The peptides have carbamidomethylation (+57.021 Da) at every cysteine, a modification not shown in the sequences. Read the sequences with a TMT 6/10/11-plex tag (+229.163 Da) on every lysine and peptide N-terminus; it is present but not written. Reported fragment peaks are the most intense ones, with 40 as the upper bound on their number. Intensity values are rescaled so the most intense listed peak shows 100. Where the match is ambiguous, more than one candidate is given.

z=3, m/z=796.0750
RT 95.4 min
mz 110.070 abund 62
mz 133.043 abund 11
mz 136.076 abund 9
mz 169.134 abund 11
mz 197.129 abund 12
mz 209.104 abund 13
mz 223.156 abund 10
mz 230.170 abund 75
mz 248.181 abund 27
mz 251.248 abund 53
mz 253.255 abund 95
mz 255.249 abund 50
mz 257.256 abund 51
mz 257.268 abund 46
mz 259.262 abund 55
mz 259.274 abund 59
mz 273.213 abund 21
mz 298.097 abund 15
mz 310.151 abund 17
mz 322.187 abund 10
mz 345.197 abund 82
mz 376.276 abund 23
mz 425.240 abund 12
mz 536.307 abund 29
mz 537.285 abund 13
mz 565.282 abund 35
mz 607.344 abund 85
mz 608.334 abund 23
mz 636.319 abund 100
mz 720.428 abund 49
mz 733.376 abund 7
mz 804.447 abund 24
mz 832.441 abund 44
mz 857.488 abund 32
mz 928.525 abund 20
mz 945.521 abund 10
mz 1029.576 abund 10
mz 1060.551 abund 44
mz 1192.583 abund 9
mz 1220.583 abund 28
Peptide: N(deam)GYAPVLDCHTAHIACK
Estimated probability: 0.99
Could also be: n/a
Precursor mass error: +2.4 ppm; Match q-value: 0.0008; Source protein: Elongation factor 1-alpha (EF1-alpha, Q6BD10); Location: 355-371; Neutral mass: 2385.203 Da; Stretches of unproven order: G2-Y3
Annotation: 110.070: imm(H), 133.043: imm(C(cam)), 136.076: imm(Y), 169.134: int. PV-CO, 197.129: int. PV, 209.104: int. AH, 230.170: cleaved tag, 298.097: int. CH, 310.151: int. HTA, 322.187: int. AHI, 345.197: b1, 376.276: y1, 425.240: int. PVLD, 536.307: y2, 537.285: a3, 565.282: b3, 607.344: y3, 636.319: b4, 720.428: y4, 733.376: b5, 804.447: a6, 832.441: b6, 857.488: y5, 928.525: y6, 945.521: b7, 1029.576: y7, 1060.551: b8, 1192.583: a9, 1220.583: b9

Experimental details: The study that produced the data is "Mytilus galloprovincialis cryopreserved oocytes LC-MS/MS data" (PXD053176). Sample from Mytilus galloprovincialis. Recorded for this sample: material: oocytes; multiplexed conditions: seawater control, DMSO 1.5 M, ethylene glycol 1.5 M, each cryoprotectant with flash freezing or monitored slow freezing; fraction: 4. Digestion: trypsin. Mass spectrometer: LTQ Orbitrap Elite.